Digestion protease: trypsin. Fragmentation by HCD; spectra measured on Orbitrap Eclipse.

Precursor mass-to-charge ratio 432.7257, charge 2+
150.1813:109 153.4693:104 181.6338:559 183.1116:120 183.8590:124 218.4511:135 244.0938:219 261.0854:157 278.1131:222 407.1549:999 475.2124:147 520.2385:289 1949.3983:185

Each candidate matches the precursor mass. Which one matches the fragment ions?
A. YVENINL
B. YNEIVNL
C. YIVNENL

B: YNEIVNL. b and y ions with a match: 0 for A, 3 for B and 0 for C.

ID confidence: 0.85
Interpreted peaks: 407.1549 b3; 520.2385 b4; 278.1131 b2; 244.0938 internal NE; 261.0854 b2-NH3